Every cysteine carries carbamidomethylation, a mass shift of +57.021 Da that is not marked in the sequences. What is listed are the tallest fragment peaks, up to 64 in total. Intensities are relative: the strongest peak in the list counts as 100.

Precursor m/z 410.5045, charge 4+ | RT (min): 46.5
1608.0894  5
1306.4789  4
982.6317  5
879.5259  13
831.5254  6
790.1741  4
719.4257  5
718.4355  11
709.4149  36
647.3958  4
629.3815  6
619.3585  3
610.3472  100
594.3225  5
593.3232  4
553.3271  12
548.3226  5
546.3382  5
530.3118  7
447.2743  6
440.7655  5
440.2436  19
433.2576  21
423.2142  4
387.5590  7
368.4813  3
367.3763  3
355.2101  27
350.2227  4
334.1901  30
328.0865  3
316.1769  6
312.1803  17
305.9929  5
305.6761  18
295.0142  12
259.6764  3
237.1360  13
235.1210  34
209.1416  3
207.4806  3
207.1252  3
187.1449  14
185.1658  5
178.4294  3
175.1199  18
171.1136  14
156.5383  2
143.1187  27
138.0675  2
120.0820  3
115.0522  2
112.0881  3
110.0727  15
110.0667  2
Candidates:
  VPHVITLGLVGLQHR, 99%
Modified residues: none
Theoretical neutral mass: 1637.9729 Da
Precursor mass error: +9.7 ppm
Protein match: Amidophosphoribosyltransferase (PPAT, Q06203)
Protein positions: 29-43
Protein's organism: Homo sapiens
Measured neutral mass: 1637.989 Da
Order not shown by the fragments: V1-H3, G8-L9
Peaks accounted for:
1608.0894  5 [unassigned]
1306.4789  4 [unassigned]
982.6317  5 [unassigned]
879.5259  13 [y8]
831.5254  6 [unassigned]
790.1741  4 [unassigned]
719.4257  5 [unassigned]
718.4355  11 [unassigned]
709.4149  36 [y6]
647.3958  4 [b6]
629.3815  6 [b6-H2O]
619.3585  3 [unassigned]
610.3472  100 [y5]
594.3225  5 [unassigned]
593.3232  4 [y5-NH3]
553.3271  12 [y4]
548.3226  5 [internal PHVIT]
546.3382  5 [b5]
530.3118  7 [unassigned]
447.2743  6 [internal PHVI]
440.7655  5 [unassigned]
440.2436  19 [y3]
433.2576  21 [b4]
423.2142  4 [y3-NH3]
387.5590  7 [unassigned]
368.4813  3 [unassigned]
367.3763  3 [unassigned]
355.2101  27 [y6++]
350.2227  4 [internal HVI]
334.1901  30 [b3]
328.0865  3 [unassigned]
316.1769  6 [b3-H2O]
312.1803  17 [y2]
305.9929  5 [unassigned]
305.6761  18 [y5++]
295.0142  12 [unassigned]
259.6764  3 [unassigned]
237.1360  13 [internal HV]
235.1210  34 [internal PH]
209.1416  3 [internal HV-CO]
207.4806  3 [unassigned]
207.1252  3 [internal PH-CO]
187.1449  14 [unassigned]
185.1658  5 [unassigned]
178.4294  3 [unassigned]
175.1199  18 [y1]
171.1136  14 [internal LG]
156.5383  2 [unassigned]
143.1187  27 [internal LG-CO]
138.0675  2 [unassigned]
120.0820  3 [unassigned]
115.0522  2 [unassigned]
112.0881  3 [imm R-NH3]
110.0727  15 [imm H]
110.0667  2 [unassigned]

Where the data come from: Source organism: Homo sapiens. The fragments were produced by HCD.